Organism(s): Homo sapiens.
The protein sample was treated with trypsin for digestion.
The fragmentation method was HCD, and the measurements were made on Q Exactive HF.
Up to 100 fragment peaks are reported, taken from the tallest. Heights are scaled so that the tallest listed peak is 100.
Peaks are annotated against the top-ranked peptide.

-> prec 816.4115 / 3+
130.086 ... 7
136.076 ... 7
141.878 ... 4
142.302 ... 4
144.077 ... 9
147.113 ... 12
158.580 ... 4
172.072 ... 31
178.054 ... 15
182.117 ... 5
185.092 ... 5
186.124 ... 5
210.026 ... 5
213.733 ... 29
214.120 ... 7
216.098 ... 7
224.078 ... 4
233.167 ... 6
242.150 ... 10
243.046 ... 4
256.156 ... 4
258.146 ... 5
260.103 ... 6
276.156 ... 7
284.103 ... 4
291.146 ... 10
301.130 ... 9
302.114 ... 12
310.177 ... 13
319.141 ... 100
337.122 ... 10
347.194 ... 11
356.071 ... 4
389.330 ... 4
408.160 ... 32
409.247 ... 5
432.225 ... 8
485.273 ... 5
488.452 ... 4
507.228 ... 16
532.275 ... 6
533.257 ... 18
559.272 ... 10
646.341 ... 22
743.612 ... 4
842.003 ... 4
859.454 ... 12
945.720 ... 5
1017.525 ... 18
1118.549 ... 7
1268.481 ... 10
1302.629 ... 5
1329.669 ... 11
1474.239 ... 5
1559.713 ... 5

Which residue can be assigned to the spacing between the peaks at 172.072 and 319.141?
The gap is 147.069, which matches phenylalanine (F), residue mass 147.068.

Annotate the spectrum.
147.113 (y(1) +K) | 276.156 (y(2) +Q[+0.9840]) | 347.194 (y(3) +A) | 533.257 (y(5) +GE) | 646.341 (y(6) +L) | 859.454 (y(8) +NV) | 1017.525 (y(10) +SA) | 1329.669 (y(13) +PSQ) | 1559.713 (y(15) +DD) | 172.072 (b(2) +NG) | 319.141 (b(3) +F) | 432.225 (b(4) +I) | 1118.549 (b(10)) | 1302.629 (b(12) +PS) | 130.086 (y(1)-NH3) | 258.146 (y(2)-H2O) | 301.130 (b(3)-H2O) | 302.114 (b(3)-NH3) | 144.077 (a(2)) | 291.146 (a(3)) | 185.092 (int. PS) | 186.124 (int. NV-CO) | 214.120 (int. NV) | 216.098 (int. QS) | 242.150 (int. IQ)

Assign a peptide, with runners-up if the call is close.
* NGFIQSLKDDPSQSANVLGEAQ[+0.9840]K [99%]

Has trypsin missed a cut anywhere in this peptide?
It contains 1, located after K8.